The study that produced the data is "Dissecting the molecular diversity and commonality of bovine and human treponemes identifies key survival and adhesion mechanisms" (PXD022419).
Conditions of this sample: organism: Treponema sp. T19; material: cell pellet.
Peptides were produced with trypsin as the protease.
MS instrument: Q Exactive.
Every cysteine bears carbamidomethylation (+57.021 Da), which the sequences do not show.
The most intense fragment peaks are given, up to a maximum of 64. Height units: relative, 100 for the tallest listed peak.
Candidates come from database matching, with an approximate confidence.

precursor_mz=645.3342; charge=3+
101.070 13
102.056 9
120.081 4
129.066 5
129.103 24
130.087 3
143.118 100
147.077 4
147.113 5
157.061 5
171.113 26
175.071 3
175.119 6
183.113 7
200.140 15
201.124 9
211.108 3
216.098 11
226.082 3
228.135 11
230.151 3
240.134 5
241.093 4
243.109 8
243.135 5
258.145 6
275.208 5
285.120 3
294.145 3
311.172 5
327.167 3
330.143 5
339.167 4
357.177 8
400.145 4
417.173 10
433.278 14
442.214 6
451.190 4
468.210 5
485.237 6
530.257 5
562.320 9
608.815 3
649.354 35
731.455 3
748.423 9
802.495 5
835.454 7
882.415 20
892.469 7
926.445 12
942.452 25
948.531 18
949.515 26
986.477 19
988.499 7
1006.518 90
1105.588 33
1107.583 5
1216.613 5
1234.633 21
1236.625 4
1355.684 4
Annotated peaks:
mz,ion
147.113,y1 +K
275.208,y2 +K
433.278,y4 +GT
562.320,y5 +E
649.354,y6 +S
748.423,y7 +V
835.454,y8 +S
892.469,y9 +G
1006.518,y11 +GG
1105.588,y12 +V
1234.633,y13 +E
171.113,b2 +GL
258.145,b3 +S
129.103,y1-H2O
130.087,y1-NH3
988.499,y11-H2O
1216.613,y13-H2O
608.815,y13-H2O^2
240.134,b3-H2O
327.167,b4-H2O
143.118,a2
230.151,a3
147.077,SS-CO internal
157.061,SS-H2O internal
175.071,SS internal
183.113,LS-H2O internal
200.140,NI-CO internal
201.124,LS internal
216.098,SQ internal
228.135,NI internal
243.109,QN internal
243.135,IE internal
330.143,SQN internal
339.167,NIE-H2O internal
357.177,NIE internal
417.173,SSQN internal
485.237,QNIE internal
101.070,imm Q
102.056,imm E
Proposed peptide: GLSSQNIEVGGGSVSEGTKK (confidence 99%)
Mods: none
Molecular formula: C79H136N24O32
Intensity explained: 73%
Bond coverage: 13 of 19